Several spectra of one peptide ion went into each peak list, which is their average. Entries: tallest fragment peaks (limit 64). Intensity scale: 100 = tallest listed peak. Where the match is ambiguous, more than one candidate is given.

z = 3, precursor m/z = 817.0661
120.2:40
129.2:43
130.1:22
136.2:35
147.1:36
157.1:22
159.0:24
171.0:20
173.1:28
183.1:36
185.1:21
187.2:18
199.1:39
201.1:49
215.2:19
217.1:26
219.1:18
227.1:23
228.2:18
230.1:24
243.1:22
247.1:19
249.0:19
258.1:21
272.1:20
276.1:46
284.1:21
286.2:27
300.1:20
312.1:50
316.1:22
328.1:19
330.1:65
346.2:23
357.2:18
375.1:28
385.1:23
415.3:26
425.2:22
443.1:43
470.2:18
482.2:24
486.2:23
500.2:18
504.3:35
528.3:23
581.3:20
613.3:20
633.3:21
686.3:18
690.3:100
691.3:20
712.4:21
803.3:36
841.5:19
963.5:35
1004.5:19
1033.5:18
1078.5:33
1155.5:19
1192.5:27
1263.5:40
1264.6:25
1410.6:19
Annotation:
y1-H2O+	129.2
y1+	147.1
a2+	173.1
b2-H2O+	183.1
b2+	201.1
y2-H2O+	258.1
y2+	276.1
b3-H2O+	312.1
b3+	330.1
y3-H2O+	357.2
y3+	375.1
a4+	415.3
b4-H2O+	425.2
b4+	443.1
y8++	482.2
y4-H2O+	486.2
y4+	504.3
b6+	613.3
y5+	633.3
b13++	686.3
y6+	690.3
y6+ iso1	691.3
b7+	712.4
y7+	803.3
b8+	841.5
y8+	963.5
y9+	1078.5
y10+	1192.5
y11+	1263.5
y11+ iso1	1264.6
y12+	1410.6
Best hit: LSELLGVEVVM(ox)ANDC(cam)IGEEVEK
Match probability: 99%
Formula: C103H173N25O39S2; Explained intensity: 58%; Order taken from the database: L1-S2, L5-G6

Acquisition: The biological material was derived from Zea mays. Peptides were fragmented with HCD. Fragment m/z values are accurate only to about 0.5.